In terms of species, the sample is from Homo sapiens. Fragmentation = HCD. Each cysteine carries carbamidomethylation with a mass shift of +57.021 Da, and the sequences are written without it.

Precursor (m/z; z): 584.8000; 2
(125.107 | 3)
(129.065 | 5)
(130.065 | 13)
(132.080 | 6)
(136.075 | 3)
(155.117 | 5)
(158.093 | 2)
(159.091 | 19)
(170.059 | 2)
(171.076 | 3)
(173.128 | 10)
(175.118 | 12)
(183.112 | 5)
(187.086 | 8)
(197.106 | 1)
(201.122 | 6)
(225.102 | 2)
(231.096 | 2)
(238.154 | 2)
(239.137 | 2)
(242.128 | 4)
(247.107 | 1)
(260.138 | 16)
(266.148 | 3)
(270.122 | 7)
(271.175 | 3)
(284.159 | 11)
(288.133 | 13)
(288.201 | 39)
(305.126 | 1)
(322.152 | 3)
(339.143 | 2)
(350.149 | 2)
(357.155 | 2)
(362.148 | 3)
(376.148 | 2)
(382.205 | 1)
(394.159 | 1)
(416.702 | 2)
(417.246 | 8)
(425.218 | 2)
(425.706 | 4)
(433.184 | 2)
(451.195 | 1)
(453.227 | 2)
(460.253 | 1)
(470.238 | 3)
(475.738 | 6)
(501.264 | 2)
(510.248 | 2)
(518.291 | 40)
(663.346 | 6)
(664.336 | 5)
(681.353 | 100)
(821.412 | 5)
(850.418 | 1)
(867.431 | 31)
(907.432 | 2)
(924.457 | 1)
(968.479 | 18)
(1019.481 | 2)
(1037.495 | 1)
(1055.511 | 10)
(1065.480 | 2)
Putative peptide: LSTWYTELR
Chance of being right: 0.99
Elemental formula: C54H81N13O16 | Explained intensity: 80% | Backbone bonds with an ion: 8 of 8 | Measured neutral mass: 1167.585 Da | Order not shown by the fragments: none
Annotated peaks:
ion	m/z
y1	175.118
y2	288.201
y3	417.246
y4	518.291
y5	681.353
y6	867.431
y7	968.479
y8	1055.511
b2	201.122
y1-NH3	158.093
y2-NH3	271.175
y4-NH3	501.264
y5-H2O	663.346
y6-H2O^2	425.218
y6-NH3^2	425.706
y7-H2O^2	475.738
y8-H2O	1037.495
b2-H2O	183.112
b3-H2O	284.159
b4-H2O	470.238
a2	173.128
internal TE	231.096
internal TW-CO	260.138
internal TW-H2O	270.122
internal TW	288.133
internal WY-CO	322.152
internal WY	350.149
internal YTE-H2O	376.148
internal YTE	394.159
internal TWY-H2O	433.184
internal TWY	451.195
imm Y	136.075
imm W	159.091